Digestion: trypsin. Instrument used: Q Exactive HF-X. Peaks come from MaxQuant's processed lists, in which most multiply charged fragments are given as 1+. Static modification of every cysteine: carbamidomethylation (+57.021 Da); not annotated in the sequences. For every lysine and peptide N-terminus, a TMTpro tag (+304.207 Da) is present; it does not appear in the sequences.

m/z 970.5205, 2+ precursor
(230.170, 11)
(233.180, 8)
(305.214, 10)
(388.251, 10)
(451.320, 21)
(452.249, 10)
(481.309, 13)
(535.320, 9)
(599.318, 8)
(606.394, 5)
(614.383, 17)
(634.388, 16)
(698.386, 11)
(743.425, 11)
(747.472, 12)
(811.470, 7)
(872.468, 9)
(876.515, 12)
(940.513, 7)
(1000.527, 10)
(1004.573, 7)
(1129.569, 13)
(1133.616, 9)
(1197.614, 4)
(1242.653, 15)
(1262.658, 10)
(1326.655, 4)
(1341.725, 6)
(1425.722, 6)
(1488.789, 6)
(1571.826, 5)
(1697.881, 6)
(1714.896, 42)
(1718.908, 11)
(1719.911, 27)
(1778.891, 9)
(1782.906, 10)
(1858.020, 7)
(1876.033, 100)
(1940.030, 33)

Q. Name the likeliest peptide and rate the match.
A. {"M[Oxidation]FVLEQEEYK": 0.99}

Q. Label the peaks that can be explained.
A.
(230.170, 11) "unknown"
(233.180, 8) "unknown"
(305.214, 10) "whole tag"
(388.251, 10) "unknown"
(451.320, 21) "y1"
(452.249, 10) "b1"
(481.309, 13) "unknown"
(535.320, 9) "b2-CH4SO"
(599.318, 8) "b2"
(606.394, 5) "unknown"
(614.383, 17) "y2"
(634.388, 16) "b3-CH4SO"
(698.386, 11) "b3"
(743.425, 11) "y3"
(747.472, 12) "b4-CH4SO"
(811.470, 7) "b4"
(872.468, 9) "y4"
(876.515, 12) "b5-CH4SO"
(940.513, 7) "b5"
(1000.527, 10) "y5"
(1004.573, 7) "b6-CH4SO"
(1129.569, 13) "y6"
(1133.616, 9) "b7-CH4SO"
(1197.614, 4) "b7"
(1242.653, 15) "y7"
(1262.658, 10) "b8-CH4SO"
(1326.655, 4) "b8"
(1341.725, 6) "y8"
(1425.722, 6) "b9-CH4SO"
(1488.789, 6) "y9"
(1571.826, 5) "unknown"
(1697.881, 6) "unknown"
(1714.896, 42) "unknown"
(1718.908, 11) "unknown"
(1719.911, 27) "unknown"
(1778.891, 9) "unknown"
(1782.906, 10) "unknown"
(1858.020, 7) "unknown"
(1876.033, 100) "unknown"
(1940.030, 33) "prec"

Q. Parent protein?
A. Myosin heavy chain, cardiac muscle isoform isoform X3 (LOC103050634, A0A9F2QWV4), residues 582 to 591; it is shared, with other genes numbering 7.

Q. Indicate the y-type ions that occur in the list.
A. y1, y2, y3, y4, y5, y6, y7, y8 and y9.